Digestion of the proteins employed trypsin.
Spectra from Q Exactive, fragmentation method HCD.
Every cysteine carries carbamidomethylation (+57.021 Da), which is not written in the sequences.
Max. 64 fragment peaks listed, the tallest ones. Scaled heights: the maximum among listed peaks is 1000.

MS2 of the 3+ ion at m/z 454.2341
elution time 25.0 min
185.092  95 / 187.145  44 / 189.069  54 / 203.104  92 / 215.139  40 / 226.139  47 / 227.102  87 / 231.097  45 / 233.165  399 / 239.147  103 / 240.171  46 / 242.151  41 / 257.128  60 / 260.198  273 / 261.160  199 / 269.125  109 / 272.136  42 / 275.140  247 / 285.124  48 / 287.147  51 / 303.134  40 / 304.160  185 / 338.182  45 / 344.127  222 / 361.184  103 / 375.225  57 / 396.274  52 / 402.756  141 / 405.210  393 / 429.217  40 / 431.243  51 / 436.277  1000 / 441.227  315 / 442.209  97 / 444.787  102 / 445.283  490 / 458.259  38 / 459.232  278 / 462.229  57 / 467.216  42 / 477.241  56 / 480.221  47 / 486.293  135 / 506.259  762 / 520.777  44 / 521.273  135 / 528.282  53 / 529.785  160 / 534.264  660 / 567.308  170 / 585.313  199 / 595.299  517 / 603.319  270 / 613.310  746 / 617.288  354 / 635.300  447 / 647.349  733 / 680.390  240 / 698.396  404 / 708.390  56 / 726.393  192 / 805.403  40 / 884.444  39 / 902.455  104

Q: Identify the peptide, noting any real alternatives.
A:
#1 [+26.0157]-EFRPGIETTER, probability 0.85
#2 anything else, probability 0.15

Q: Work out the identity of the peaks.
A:
internal TT-H2O	185.092
internal TT	203.104
internal ET	231.097
a2	275.140
b2-H2O	285.124
b2	303.134
y2	304.160
y3	405.210
a3	431.243
b3-H2O	441.227
b3-NH3	442.209
b3	459.232
y4	506.259
y9-H2O²⁺	520.777
y9-NH3²⁺	521.273
y9²⁺	529.785
a5	585.313
b5-H2O	595.299
y10²⁺	603.319
b5	613.310
y5-H2O	617.288
y5	635.300
a6	698.396
b6-H2O	708.390
b6	726.393
y7	805.403
y8-H2O	884.444
y8	902.455